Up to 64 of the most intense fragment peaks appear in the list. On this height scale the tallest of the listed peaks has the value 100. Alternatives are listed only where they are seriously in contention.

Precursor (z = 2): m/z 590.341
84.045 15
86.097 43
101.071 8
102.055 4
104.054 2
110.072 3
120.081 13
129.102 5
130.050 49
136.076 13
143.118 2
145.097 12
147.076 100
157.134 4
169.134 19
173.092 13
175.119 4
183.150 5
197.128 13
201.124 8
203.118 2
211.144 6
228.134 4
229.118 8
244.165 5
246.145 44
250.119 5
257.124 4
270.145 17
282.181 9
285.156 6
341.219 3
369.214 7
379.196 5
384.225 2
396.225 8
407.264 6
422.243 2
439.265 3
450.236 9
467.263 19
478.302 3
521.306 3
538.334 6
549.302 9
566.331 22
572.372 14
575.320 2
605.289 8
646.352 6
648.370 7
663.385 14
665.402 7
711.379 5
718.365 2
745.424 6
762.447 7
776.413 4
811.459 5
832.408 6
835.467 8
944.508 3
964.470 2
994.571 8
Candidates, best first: {"TAPVPLANAVVQ": "firm"}
Modified residues: none; Monoisotopic mass: 1178.6659 Da; Matched intensity: 68%; Cleavages seen: 6 of 11; From protein: MYG1 exonuclease (Myg1, Q641W2); Residues: 370-381; Stretches of unproven order: T1-A2, P5-A9
Identified fragments:
84.045 15 imm Q-NH3
86.097 43 imm L/I
101.071 8 imm Q
102.055 4 unknown
104.054 2 unknown
110.072 3 unknown
120.081 13 unknown
129.102 5 unknown
130.050 49 y1-NH3
136.076 13 unknown
143.118 2 unknown
145.097 12 a2
147.076 100 y1
157.134 4 unknown
169.134 19 internal PV-CO
173.092 13 b2
175.119 4 unknown
183.150 5 internal PL-CO
197.128 13 internal PV
201.124 8 unknown
203.118 2 unknown
211.144 6 internal PL
228.134 4 y2-H2O
229.118 8 y2-NH3
244.165 5 unknown
246.145 44 y2
250.119 5 unknown
257.124 4 internal ANA
270.145 17 b3
282.181 9 internal PLA
285.156 6 internal NAV
341.219 3 a4
369.214 7 b4
379.196 5 unknown
384.225 2 internal NAVV
396.225 8 internal PLAN
407.264 6 internal PVPL
422.243 2 unknown
439.265 3 unknown
450.236 9 unknown
467.263 19 internal PLANA
478.302 3 internal PVPLA
521.306 3 unknown
538.334 6 unknown
549.302 9 unknown
566.331 22 internal PLANAV
572.372 14 unknown
575.320 2 unknown
605.289 8 unknown
646.352 6 unknown
648.370 7 unknown
663.385 14 unknown
665.402 7 unknown
711.379 5 unknown
718.365 2 unknown
745.424 6 unknown
762.447 7 unknown
776.413 4 unknown
811.459 5 unknown
832.408 6 unknown
835.467 8 b9
944.508 3 unknown
964.470 2 unknown
994.571 8 unknown

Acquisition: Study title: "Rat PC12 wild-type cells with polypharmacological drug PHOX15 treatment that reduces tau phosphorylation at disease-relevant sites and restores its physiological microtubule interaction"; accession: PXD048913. Source organism: Rattus norvegicus. The peptides result from digestion with trypsin. These spectra were measured on Q Exactive.